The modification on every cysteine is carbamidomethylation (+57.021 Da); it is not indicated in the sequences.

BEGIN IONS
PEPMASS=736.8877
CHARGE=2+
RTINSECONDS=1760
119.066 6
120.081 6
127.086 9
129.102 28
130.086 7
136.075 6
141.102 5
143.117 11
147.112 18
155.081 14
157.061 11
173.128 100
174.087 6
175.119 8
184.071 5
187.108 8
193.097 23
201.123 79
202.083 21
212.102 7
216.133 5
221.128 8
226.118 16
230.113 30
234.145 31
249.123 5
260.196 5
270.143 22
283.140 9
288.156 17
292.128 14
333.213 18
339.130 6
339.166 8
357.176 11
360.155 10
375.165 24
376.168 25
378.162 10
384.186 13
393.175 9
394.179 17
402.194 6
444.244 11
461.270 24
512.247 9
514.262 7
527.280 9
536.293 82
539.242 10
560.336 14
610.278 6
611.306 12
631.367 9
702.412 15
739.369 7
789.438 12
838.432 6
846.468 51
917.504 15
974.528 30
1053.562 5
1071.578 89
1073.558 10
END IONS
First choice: SLSNPGAGSAAVQVSK - 0.99
Elemental formula: C61H105N19O23
Calculated monoisotopic mass: 1471.7631 Da
Precursor mass error: -1.5 ppm
Explained intensity: 75%
What each peak is: 127.086 -> internal-PG-CO, 129.102 -> y1-H2O, 130.086 -> y1-NH3, 147.112 -> y1, 155.081 -> internal-PG, 173.128 -> a2, 174.087 -> internal-SN-CO, 184.071 -> internal-SN-H2O, 187.108 -> internal-VS, 201.123 -> b2, 202.083 -> internal-SN, 212.102 -> internal-NP, 216.133 -> y2-H2O, 226.118 -> internal-PGA, 230.113 -> internal-SAA, 234.145 -> y2, 270.143 -> b3-H2O, 283.140 -> internal-PGAG, 288.156 -> b3, 333.213 -> y3, 384.186 -> b4-H2O, 402.194 -> b4, 444.244 -> y4-NH3, 461.270 -> y4, 527.280 -> y12-H2O++, 536.293 -> y12++, 539.242 -> b6-NH3, 560.336 -> y5, 610.278 -> b7-NH3, 631.367 -> y6, 702.412 -> y7, 789.438 -> y8, 846.468 -> y9, 917.504 -> y10, 974.528 -> y11, 1053.562 -> y12-H2O, 1071.578 -> y12

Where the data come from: Sample conditions: material: liver. The peptides come from proteins digested with trypsin. Peptide fragmentation: HCD.